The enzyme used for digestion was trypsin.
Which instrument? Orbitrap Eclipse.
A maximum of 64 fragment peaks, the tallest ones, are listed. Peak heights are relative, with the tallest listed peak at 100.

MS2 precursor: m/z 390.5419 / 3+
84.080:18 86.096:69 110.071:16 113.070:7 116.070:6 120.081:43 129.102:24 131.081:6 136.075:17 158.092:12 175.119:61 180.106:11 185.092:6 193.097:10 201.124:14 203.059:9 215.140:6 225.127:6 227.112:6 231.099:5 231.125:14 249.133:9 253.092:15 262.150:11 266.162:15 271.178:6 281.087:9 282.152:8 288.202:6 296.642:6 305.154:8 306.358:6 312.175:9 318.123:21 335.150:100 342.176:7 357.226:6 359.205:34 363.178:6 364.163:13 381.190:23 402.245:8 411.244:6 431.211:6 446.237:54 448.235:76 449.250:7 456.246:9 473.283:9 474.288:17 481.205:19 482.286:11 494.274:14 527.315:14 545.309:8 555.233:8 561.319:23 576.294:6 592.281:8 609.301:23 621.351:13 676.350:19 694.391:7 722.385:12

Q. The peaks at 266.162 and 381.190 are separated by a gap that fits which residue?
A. A residue mass of 115.027, that of aspartate (D), matches the observed gap of 115.028.

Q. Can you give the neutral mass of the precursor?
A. The value is 1168.604 Da, the product of (m/z − 1.00728) and 3.

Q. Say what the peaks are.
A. y1 +R at 175.119 | y2 +C[Carbamidomethyl] at 335.150 | y3 +I at 448.235 | y4 +L at 561.319 | y5 +D at 676.350 | b2 +KH at 266.162 | b3 +D at 381.190 | b4 +L at 494.274 | b5 +D at 609.301 | b5^2 at 305.154 | b6 +L at 722.385 | y1-NH3 at 158.092 | y2-NH3 at 318.123 | y3-NH3 at 431.211 | b2-NH3 at 249.133 | b3-H2O at 363.178 | b3-NH3 at 364.163 | b5-NH3^2 at 296.642 | a6 at 694.391 | internal HD at 253.092 | internal HDLD at 481.205 | immonium K-NH3 at 84.080 | immonium L/I at 86.096 | immonium H at 110.071

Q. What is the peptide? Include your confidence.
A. KHDLDLIC[Carbamidomethyl]R
Confidence: 99%